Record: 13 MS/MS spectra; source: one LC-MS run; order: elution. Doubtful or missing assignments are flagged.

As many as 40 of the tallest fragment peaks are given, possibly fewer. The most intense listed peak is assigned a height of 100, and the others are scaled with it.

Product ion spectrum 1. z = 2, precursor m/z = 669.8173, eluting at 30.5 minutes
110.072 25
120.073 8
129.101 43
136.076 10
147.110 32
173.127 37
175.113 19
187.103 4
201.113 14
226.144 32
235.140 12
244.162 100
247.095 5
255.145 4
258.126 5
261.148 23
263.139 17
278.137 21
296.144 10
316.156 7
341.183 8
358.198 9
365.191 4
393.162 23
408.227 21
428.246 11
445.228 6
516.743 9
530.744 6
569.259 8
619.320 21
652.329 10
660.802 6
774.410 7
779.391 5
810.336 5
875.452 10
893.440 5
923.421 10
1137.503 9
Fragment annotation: 147.11 [y1 +K], 779.39 [y6], 893.44 [y7 +N], 1137.50 [y9 +DE], 569.26 [y9++], 810.34 [b7], 923.42 [b8 +L], 530.74 [b9++ +H], 129.10 [y1-H2O], 173.13 [a2], 660.80 [parent-NH3++], 365.19 [internal HNL], 110.07 [imm. H]
Proposed sequence: SLDENHNLHMK selected as M+1 (prob. 99%)
Modified residues: none

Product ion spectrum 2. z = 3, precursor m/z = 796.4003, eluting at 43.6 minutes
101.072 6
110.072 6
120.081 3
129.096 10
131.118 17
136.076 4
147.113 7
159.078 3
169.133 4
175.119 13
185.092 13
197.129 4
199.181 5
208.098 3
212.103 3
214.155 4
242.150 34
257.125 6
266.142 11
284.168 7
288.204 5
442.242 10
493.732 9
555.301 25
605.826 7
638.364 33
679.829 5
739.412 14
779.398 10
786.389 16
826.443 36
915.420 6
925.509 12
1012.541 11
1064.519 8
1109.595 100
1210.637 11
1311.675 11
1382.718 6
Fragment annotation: 147.11 [y1 +K], 284.17 [y2 +H], 442.24 [y4 +TG], 638.36 [y6 +PV], 739.41 [y7 +T], 826.44 [y8 +S], 925.51 [y9 +V], 1012.54 [y10 +S], 1109.60 [y11 +P], 555.30 [y11++], 1210.64 [y12 +T], 605.83 [y12++], 1382.72 [y14 +AT], 242.15 [b2 +IQ], 1064.52 [y23-NH3++], 915.42 [b10-H2O], 214.16 [a2], 159.08 [internal GT], 169.13 [internal PV-CO], 185.09 [internal PS], 197.13 [internal PV], 257.13 [internal QQ], 101.07 [imm. Q], 110.07 [imm. H]
Proposed sequence: IQQGSGTSSSAATTPSVSTPVTGHK selected as M+1 (prob. 99%)
Modified residues: none

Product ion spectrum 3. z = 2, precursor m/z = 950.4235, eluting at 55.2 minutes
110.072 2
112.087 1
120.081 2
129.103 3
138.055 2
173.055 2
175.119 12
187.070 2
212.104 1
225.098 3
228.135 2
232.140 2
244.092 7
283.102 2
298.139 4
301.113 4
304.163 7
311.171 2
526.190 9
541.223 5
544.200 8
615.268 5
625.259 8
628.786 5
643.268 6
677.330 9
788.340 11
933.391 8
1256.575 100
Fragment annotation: 175.12 [y1 +R], 304.16 [y2 +E], 788.34 [y6], 1256.58 [y12], 628.79 [y12++], 173.06 [b2 +DG], 244.09 [b3 +A], 301.11 [b4 +G], 544.20 [b7 +GEG], 643.27 [b8 +V], 283.10 [b4-H2O], 526.19 [b7-H2O], 625.26 [b8-H2O], 615.27 [a8], 187.07 [internal GE], 212.10 [internal PGG], 228.14 [internal GVA], 311.17 [internal GVPG], 112.09 [imm. R-NH3]
Proposed sequence: DGAGGEGVPGGVASPEEEER selected as M+1 (prob. 90%)
Modified residues: none

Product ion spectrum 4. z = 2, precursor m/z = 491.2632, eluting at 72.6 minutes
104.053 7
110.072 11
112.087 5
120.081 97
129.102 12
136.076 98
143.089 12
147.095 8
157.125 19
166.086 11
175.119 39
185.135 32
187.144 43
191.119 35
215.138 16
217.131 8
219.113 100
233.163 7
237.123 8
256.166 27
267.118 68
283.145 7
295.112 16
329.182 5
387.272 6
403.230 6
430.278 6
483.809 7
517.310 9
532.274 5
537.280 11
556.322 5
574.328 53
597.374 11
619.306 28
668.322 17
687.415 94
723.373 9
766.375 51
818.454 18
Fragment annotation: 175.12 [y1 +R], 430.28 [y4 +ALA], 517.31 [y5 +S], 574.33 [y6 +G], 687.42 [y7 +L], 818.45 [y8 +M], 295.11 [b2 +YM], 556.32 [y6-H2O], 267.12 [a2], 256.17 [internal ALA], 329.18 [internal LGSA], 104.05 [imm. M], 112.09 [imm. R-NH3], 136.08 [imm. Y]
Proposed sequence: YMLGSALAR (prob. 99%)
Modified residues: none
Error: +0.5 ppm

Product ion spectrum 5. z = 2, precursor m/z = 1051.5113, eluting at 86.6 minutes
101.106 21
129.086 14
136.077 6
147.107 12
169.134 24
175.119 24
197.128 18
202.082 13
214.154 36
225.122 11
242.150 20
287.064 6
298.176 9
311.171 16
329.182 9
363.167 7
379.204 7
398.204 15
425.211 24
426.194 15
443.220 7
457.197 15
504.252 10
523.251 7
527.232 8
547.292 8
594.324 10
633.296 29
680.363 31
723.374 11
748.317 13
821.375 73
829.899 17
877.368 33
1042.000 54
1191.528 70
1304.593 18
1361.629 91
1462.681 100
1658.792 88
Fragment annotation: 175.12 [y1 +R], 504.25 [y4 +NSQ], 633.30 [y5 +E], 748.32 [y6 +D], 877.37 [y7 +E], 1191.53 [y10 +TNV], 1304.59 [y11 +L], 1361.63 [y12 +G], 1462.68 [y13 +T], 1658.79 [y15 +PV], 829.90 [y15++], 242.15 [b2 +QL], 329.18 [b3 +S], 443.22 [b4 +N], 821.38 [y15-NH3++], 225.12 [b2-NH3], 311.17 [b3-H2O], 425.21 [b4-H2O], 426.19 [b4-NH3], 523.25 [b5-NH3], 723.37 [b7-NH3], 214.15 [a2], 1042.00 [parent-H2O++], 169.13 [internal PV-CO], 197.13 [internal PV], 202.08 [internal SN], 298.18 [internal PVT], 398.20 [internal SNPV]
Proposed sequence: QLSNPVTGLTNVEDENSQR selected as M+1 (prob. 99%)
Modified residues: none

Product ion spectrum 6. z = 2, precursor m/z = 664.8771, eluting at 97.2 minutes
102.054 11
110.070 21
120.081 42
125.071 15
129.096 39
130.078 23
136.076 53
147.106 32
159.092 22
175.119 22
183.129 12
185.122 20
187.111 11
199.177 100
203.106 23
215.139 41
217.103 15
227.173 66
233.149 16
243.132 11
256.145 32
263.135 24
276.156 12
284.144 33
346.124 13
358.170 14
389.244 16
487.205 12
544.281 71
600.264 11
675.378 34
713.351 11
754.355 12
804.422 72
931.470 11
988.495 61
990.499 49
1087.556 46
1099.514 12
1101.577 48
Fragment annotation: 276.16 [y2 +EK], 389.24 [y3 +L], 931.47 [y8], 988.50 [y9 +G], 1101.58 [y10 +L], 227.17 [b2 +IL], 199.18 [a2], 102.05 [imm. E]
Proposed sequence: ILLGDENAILEK selected as M+1 (prob. 80%)

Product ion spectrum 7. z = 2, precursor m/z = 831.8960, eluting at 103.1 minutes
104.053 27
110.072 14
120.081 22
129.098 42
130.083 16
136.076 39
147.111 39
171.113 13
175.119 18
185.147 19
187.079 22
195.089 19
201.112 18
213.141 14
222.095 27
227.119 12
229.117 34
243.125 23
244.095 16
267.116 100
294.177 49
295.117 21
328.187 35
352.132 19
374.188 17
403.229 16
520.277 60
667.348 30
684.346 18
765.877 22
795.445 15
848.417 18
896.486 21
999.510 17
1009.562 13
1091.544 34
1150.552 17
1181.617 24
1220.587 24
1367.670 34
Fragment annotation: 147.11 [y1 +K], 294.18 [y2 +F], 520.28 [y4 +PE], 667.35 [y5 +F], 795.45 [y6 +K], 896.49 [y7 +T], 1009.56 [y8 +L], 1181.62 [y10 +GD], 1367.67 [y12 +GE], 684.35 [y12++], 765.88 [y13++ +Y], 352.13 [b3 +MYG], 267.12 [a2], 229.12 [internal DL], 104.05 [imm. M], 120.08 [imm. F], 136.08 [imm. Y]
Proposed sequence: MYGEGDLTKFPEFK selected as M+1 (prob. 99%)
Modified residues: none

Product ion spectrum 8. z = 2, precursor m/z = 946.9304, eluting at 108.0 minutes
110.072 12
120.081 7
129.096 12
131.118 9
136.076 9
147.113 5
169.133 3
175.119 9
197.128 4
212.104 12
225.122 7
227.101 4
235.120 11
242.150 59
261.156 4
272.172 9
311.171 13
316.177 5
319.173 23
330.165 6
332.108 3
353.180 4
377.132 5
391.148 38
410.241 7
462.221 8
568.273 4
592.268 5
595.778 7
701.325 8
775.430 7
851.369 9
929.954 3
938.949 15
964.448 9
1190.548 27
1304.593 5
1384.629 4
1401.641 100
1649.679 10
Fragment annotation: 175.12 [y1 +R], 319.17 [y3 +GS], 592.27 [y6 +SAD], 851.37 [y8 +MQ], 964.45 [y9 +L], 1190.55 [y11 +PE], 595.78 [y11++], 1304.59 [y12 +N], 1401.64 [y13 +P], 242.15 [b2 +LQ], 391.15 [b3 +C[Methylthio]], 1384.63 [y13-NH3], 225.12 [b2-NH3], 169.13 [internal VP-CO], 197.13 [internal VP], 212.10 [internal PN], 227.10 [internal PE], 311.17 [internal VPN], 377.13 [internal QC[Methylthio]V]
Proposed sequence: LQC[Methylthio]VPNPELMQSADGSR selected as M+2 (prob. 99%)
Modified residues: methylthio (MMTS) blocking on C3

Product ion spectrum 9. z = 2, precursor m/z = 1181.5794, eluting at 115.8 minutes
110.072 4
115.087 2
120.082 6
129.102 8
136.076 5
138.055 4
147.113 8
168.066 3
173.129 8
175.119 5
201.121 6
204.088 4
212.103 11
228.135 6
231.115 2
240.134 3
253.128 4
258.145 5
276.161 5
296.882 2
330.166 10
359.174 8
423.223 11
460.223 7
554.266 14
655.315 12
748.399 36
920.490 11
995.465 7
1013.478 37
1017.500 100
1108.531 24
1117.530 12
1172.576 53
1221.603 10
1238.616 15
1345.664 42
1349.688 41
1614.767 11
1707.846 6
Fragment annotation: 147.11 [y1 +K], 423.22 [y3 +FE], 554.27 [y4 +M], 655.32 [y5 +T], 1013.48 [y8 +PNF], 1345.66 [y11 +GFK], 1614.77 [y14 +PGN[Deamidated]], 201.12 [b2 +SL], 330.17 [b3 +E], 748.40 [b6 +YVR], 1017.50 [b9 +PGN[Deamidated]], 1221.60 [b11 +GF], 1349.69 [b12 +K], 1707.85 [b15 +PNF], 1108.53 [b19++], 129.10 [y1-H2O], 258.15 [y2-H2O], 995.47 [y8-H2O], 173.13 [a2], 1172.58 [parent-H2O++], 212.10 [internal PN], 359.17 [internal PNF], 460.22 [internal PNFT], 120.08 [imm. F], 136.08 [imm. Y]
Proposed sequence: SLEYVRPGN[Deamidated]GFKPNFTMFEK (prob. 99%)
Modified residues: deamidation on N9
Error: -0.9 ppm

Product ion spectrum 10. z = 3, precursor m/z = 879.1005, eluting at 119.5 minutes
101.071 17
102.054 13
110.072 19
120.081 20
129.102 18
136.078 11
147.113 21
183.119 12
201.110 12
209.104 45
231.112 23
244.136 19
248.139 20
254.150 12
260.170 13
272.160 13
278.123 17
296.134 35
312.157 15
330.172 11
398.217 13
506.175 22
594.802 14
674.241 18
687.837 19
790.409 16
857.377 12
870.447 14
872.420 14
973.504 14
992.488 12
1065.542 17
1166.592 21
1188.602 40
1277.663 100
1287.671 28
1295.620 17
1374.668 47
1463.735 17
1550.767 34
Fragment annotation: 147.11 [y1 +K], 973.50 [y8], 1188.60 [y11 +GSA], 594.80 [y11++], 1287.67 [y12 +V], 129.10 [y1-H2O], 674.24 [b6-NH3], 857.38 [b8-H2O], 101.07 [a1], 248.14 [a2], 278.12 [internal SAH-H2O], 296.13 [internal SAH], 102.05 [imm. E], 110.07 [imm. H], 120.08 [imm. F], 136.08 [imm. Y]
Proposed sequence: QFGDNEAITQEIVGSAHVENYALK selected as M+2 (prob. 60%)

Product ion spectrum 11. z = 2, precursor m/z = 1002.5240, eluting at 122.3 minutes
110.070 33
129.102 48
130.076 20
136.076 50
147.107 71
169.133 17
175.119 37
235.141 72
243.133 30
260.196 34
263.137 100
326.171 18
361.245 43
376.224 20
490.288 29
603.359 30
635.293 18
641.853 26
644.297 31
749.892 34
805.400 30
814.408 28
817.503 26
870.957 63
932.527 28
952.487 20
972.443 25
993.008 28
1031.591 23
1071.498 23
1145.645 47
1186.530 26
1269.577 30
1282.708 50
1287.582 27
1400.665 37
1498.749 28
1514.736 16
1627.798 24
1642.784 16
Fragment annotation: 260.20 [y2 +LK], 361.25 [y3 +T], 490.29 [y4 +E], 817.50 [y7 +TLL], 932.53 [y8 +D], 1031.59 [y9 +V], 1145.65 [y10 +N], 1282.71 [y11 +H], 641.85 [y11++], 1498.75 [y13 +SE], 749.89 [y13++], 1627.80 [y14 +E], 814.41 [y14++], 870.96 [y15++ +I], 952.49 [y16++ +Y], 263.14 [b2 +VY], 376.22 [b3 +I], 972.44 [b8], 1071.50 [b9 +V], 1186.53 [b10 +D], 1287.58 [b11 +T], 644.30 [b11++], 1400.67 [b12 +L], 1642.78 [b14 +LE], 129.10 [y1-H2O], 805.40 [y14-H2O++], 1269.58 [b11-H2O], 635.29 [b11-H2O++], 235.14 [a2], 993.01 [parent-H2O++], 243.13 [internal IE], 110.07 [imm. H], 136.08 [imm. Y]
Proposed sequence: VYIESEHNVDTLLETLK selected as M+1 (prob. 99%)
Modified residues: none

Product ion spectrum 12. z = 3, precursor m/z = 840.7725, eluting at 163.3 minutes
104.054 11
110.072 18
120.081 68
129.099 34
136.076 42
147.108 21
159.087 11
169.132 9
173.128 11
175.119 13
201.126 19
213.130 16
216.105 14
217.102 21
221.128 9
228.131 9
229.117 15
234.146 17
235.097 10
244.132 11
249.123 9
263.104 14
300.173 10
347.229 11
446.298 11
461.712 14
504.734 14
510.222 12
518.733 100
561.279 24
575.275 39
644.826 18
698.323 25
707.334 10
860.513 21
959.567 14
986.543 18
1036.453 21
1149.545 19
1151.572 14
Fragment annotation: 234.15 [y2 +SK], 347.23 [y3 +L], 446.30 [y4 +V], 860.51 [y8], 959.57 [y9 +V], 228.13 [b2 +NL], 461.71 [b7++], 1036.45 [b8 +N], 518.73 [b8++], 1149.55 [b9 +I], 575.28 [b9++], 707.33 [b11++ +YT], 510.22 [b8-NH3++], 698.32 [b11-H2O++], 173.13 [internal SL-CO], 201.13 [internal SL], 221.13 [internal TF-CO], 249.12 [internal TF], 110.07 [imm. H], 120.08 [imm. F], 136.08 [imm. Y]
Proposed sequence: NLQHHEYNIYTFVDSLVVLSK selected as M+1 (prob. 99%)
Modified residues: none

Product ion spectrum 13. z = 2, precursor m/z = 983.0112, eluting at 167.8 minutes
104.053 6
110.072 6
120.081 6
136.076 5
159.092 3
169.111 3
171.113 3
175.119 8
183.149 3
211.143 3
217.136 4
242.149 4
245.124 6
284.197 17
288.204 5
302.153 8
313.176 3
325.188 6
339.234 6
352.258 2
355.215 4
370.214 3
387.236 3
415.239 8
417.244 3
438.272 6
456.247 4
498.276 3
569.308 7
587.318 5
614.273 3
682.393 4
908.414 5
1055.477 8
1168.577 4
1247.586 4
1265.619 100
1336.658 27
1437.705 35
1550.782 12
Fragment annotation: 175.12 [y1 +R], 288.20 [y2 +L], 417.24 [y3 +E], 908.41 [y8], 1055.48 [y9 +F], 1168.58 [y10 +I], 1265.62 [y11 +P], 1336.66 [y12 +A], 1437.71 [y13 +T], 1550.78 [y14 +L], 171.11 [b2 +LG], 284.20 [b3 +L], 415.24 [b4 +M], 682.39 [b7-H2O], 183.15 [internal PI-CO], 211.14 [internal PI], 302.15 [internal GLM], 104.05 [imm. M], 120.08 [imm. F]
Proposed sequence: LGLMLTAPIFSMGSEELR (prob. 99%)
Modified residues: none
Error: -1.7 ppm
Cleavage: one end was not made by the enzyme

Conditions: Organism: Gallus gallus. The study asks how chicken astrovirus infection, linked to white chick syndrome, changes the spleen proteome. Twenty-one-day-old specific-pathogen-free White Leghorn chickens were orally infected with the virus or given PBS, and spleens taken 4 days later were compared by label-free quantitative proteomics and integrated with earlier RNA-seq data. The sample: strain: specific-pathogen-free White Leghorn; material: spleen; time: 4 days post-infection. Proteins were proteolysed with trypsin. Note that the instrument was Q Exactive.